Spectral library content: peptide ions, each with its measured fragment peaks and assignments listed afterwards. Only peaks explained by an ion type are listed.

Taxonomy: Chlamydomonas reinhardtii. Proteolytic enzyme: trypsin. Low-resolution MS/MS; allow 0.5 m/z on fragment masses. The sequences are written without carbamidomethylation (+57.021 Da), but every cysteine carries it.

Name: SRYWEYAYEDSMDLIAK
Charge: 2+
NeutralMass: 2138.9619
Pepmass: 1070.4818
peaks:
  - [444.3, 247, "y4"]
  - [722.4, 389, "b5"]
  - [777.5, 481, "y7"]
  - [849.1, 247, "b13²⁺"]
  - [885.5, 308, "b6"]
  - [956.6, 534, "b7"]
  - [957.5, 265, "b7+i"]
  - [1021.6, 257, "y9"]
  - [1119.6, 421, "b8"]
  - [1120.6, 243, "b8+i"]
  - [1248.7, 552, "b9"]
  - [1363.7, 1000, "b10"]
  - [1364.7, 425, "b10+i"]
  - [1418.7, 298, "y12"]
  - [1696.8, 810, "b13"]
  - [1697.8, 515, "b13+i"]
  - [1809.9, 460, "b14"]
  - [1922.9, 573, "b15"]
  - [1924.0, 454, "b15+i"]
  - [1994.0, 242, "b16"]
How sure: 0.99

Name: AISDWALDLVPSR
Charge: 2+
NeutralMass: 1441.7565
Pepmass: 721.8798
peaks:
  - [341.2, 41, "y3-H2O"]
  - [359.2, 1000, "y3"]
  - [360.2, 115, "y3+i"]
  - [458.3, 365, "y4"]
  - [459.4, 69, "y4+i"]
  - [571.5, 313, "y5"]
  - [573.3, 71, "b5"]
  - [644.4, 96, "b6"]
  - [686.4, 212, "y6 or y12²⁺"]
  - [712.7, 141, "parent-H2O²⁺"]
  - [757.4, 103, "b7"]
  - [758.5, 60, "b7+i"]
  - [799.5, 183, "y7"]
  - [800.7, 70, "y7+i"]
  - [870.7, 137, "y8"]
  - [871.6, 81, "y8+i"]
  - [872.4, 111, "b8"]
  - [985.5, 299, "b9"]
  - [986.5, 131, "b9+i"]
  - [1056.8, 85, "y9"]
  - [1066.7, 97, "b10-H2O"]
  - [1067.7, 44, "b10-H2O+i"]
  - [1084.6, 872, "b10"]
  - [1085.6, 368, "b10+i"]
  - [1258.8, 84, "y11"]
How sure: 0.99

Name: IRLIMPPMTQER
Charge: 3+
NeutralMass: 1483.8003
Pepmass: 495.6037
peaks:
  - [362.9, 227, "b6²⁺"]
  - [381.3, 30, "y6²⁺"]
  - [411.5, 84, "b7²⁺"]
  - [420.9, 294, "y7-H2O²⁺"]
  - [429.9, 1000, "y7²⁺"]
  - [432.2, 27, "y3"]
  - [477.0, 150, "b8²⁺"]
  - [533.3, 80, "y4"]
  - [534.2, 24, "y4+i"]
  - [627.4, 586, "b5"]
  - [628.4, 223, "b5+i"]
  - [664.3, 55, "y5"]
  - [761.4, 150, "y6"]
  - [762.4, 63, "y6+i"]
  - [858.4, 34, "y7"]
How sure: 0.99